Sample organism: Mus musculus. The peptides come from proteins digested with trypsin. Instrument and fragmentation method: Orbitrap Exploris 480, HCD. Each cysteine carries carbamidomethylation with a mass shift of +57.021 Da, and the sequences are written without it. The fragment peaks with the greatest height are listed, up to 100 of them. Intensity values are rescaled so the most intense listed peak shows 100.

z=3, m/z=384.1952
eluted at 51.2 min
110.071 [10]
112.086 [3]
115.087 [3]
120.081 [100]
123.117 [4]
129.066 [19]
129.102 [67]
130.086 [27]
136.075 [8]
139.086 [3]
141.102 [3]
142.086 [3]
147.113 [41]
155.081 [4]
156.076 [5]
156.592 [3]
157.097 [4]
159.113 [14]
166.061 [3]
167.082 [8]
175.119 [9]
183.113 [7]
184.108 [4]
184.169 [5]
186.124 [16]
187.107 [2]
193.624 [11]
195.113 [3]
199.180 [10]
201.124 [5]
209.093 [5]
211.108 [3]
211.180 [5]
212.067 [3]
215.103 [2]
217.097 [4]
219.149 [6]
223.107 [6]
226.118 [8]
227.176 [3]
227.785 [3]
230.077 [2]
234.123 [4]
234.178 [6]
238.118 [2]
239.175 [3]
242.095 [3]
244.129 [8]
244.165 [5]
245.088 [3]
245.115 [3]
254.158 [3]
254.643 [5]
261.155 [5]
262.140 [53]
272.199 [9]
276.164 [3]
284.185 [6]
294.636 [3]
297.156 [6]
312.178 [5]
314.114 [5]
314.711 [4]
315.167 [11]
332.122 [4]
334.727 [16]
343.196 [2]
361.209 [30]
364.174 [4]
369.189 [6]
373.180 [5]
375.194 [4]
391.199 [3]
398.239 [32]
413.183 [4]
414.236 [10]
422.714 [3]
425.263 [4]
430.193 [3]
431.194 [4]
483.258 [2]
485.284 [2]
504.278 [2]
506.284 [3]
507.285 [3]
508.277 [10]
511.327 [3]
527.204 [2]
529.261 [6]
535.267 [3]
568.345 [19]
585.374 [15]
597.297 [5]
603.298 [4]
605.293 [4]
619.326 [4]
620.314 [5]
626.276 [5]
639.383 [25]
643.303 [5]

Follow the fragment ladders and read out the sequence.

The precursor's neutral mass is 1149.564 Da, given m/z 384.1952 and charge 3+.

y ladder, starting at 19.018 for water plus a proton, read from the C-terminus:
y1 147.113: +128.095 = K
y2 262.140: +115.027 = D
y3 361.209: +99.069 = V
y4 508.277: +147.068 = F
Last y ion to MH+: 642.29 = residues left unassigned

b series, reading in from the N-terminus, initial value a proton (1.007):
b2 186.124: +185.117 = possibly G + K (order not shown)
b3 315.167: +129.043 = E
b4 414.236: +99.069 = V
b5 529.261: +115.025 = D
b6 643.303: +114.042 = N

Combined: [185.117 Da]EVDNFVDK. These steps give only the mass of each gap.

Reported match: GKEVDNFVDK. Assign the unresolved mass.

185.117: GK, 185.116 by calculation
Calculated mass 1149.567 Da; observed 1149.564 Da.

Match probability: 0.99
Peaks accounted for:
imm F	120.081
y1-H2O+	129.102
y1-NH3+	130.086
y1+	147.113
b2+	186.124
y2-H2O+	244.129
y2-NH3+	245.115
y4++	254.643
y2+	262.140
b3-H2O+	297.156
b3+	315.167
y3-H2O+	343.196
y3+	361.209
b4+	414.236
y4+	508.277
b5+	529.261
y5-NH3+	605.293
b6-NH3+	626.276
b6+	643.303
Looks chimeric with: GAAGLPGPK/2 at m/z 384.22, with b2+ 129.066, y2+ 244.165, y4+ 398.239, y5+ 511.327, y6+ 568.345, y7+ 639.383